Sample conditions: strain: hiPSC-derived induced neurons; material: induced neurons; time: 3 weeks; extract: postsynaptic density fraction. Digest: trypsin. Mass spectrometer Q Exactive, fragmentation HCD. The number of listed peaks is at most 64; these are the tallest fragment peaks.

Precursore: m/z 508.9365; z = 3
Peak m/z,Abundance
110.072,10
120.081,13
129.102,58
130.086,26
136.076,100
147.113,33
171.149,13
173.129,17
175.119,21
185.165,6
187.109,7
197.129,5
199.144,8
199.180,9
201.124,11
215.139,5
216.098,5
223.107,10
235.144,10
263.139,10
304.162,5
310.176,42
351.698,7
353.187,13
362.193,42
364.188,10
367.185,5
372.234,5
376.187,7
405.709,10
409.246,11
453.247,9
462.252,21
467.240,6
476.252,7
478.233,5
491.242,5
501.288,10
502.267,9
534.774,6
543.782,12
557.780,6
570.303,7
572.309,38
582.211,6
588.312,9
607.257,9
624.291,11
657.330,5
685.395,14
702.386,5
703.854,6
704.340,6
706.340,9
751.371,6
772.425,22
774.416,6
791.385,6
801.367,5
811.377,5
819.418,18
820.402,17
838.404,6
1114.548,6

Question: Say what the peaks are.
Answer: 147.113 = y1 +K; 376.187 = y3 +ND; 624.291 = y5 +FT; 362.193 = y6++ +V; 476.252 = y8++ +VE; 201.124 = b2 +SL; 129.102 = y1-H2O; 130.086 = y1-NH3; 706.340 = y6-NH3; 353.187 = y6-H2O++; 467.240 = y8-H2O++; 173.129 = a2; 120.081 = imm(F); 136.076 = imm(Y)

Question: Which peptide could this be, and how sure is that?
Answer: SLPYLVEVFTNDK, probable, 95%
Likely interfering peptide: SRKESYSIYVYK/3 at m/z 508.27, with 310.176 = y2; 409.246 = y3; 572.309 = y4; 588.312 = b5; 685.395 = y5; 772.425 = y6